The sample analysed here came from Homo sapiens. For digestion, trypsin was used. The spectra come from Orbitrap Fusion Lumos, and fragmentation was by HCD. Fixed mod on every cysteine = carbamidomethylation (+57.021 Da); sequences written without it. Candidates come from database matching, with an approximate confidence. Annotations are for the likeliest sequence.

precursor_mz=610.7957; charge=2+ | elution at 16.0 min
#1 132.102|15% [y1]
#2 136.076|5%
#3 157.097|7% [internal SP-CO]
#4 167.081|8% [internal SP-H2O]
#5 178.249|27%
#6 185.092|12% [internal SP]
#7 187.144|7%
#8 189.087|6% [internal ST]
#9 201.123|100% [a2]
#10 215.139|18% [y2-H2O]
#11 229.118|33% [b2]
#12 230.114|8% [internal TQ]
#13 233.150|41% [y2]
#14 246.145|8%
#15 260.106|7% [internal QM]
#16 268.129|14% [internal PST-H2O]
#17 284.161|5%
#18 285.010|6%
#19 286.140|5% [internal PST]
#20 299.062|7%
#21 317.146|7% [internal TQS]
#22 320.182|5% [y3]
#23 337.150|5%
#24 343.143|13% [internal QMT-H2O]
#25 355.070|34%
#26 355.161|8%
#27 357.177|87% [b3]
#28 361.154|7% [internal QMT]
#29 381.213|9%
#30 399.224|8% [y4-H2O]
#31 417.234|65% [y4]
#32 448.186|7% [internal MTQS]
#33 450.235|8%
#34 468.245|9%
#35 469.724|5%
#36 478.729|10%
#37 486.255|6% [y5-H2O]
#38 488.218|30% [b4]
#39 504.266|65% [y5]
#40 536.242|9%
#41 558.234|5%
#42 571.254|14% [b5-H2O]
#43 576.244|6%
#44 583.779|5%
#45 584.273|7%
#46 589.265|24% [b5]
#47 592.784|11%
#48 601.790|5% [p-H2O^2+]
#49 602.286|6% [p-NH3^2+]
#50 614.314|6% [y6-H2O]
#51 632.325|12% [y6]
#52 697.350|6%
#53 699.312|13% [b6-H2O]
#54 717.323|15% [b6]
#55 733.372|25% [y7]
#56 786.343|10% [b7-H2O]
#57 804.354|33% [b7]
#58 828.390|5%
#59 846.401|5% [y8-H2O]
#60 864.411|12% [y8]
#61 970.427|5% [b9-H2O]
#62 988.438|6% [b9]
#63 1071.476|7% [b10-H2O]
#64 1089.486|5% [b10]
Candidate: DIQMTQSPSTL, 99%
Monoisotopic mass: 1219.5755 Da
Explained intensity: 79%
Bonds covered: 9 of 10
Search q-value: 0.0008
Precursor neutral mass: 1219.577 Da
Specificity: one end was not made by the enzyme
Stretches of unproven order: D1-I2